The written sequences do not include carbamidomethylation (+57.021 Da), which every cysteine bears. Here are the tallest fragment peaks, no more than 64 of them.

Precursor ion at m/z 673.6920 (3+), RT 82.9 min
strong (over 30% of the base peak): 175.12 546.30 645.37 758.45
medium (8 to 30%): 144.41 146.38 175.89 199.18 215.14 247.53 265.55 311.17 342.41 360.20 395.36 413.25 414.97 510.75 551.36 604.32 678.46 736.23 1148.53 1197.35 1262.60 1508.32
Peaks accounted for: 546.30 = y5 | 645.37 = y6 | 758.45 = y7 | 175.12 = y1 | 360.20 = y3 | 1148.53 = b12 | 311.17 = internal PVN
ID: AGEPVNHSVGAELLVSVGQR
Est. probability: 90%
Other contenders: none found
Modifications: none
Molecular formula: C86H143N27O29
Intensity explained: 50%
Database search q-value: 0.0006
From protein: Thymidine phosphorylase (TYMP, A0A671W9R7)
Species: Sparus aurata

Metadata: Material from Sparus aurata was analysed. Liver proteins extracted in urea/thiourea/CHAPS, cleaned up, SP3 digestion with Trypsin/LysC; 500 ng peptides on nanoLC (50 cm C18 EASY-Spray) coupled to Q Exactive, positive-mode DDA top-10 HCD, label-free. The sample: material: liver; trial: overcrowding; time: 54 days. Enzyme: trypsin. Measurements were performed with Q Exactive as the instrument.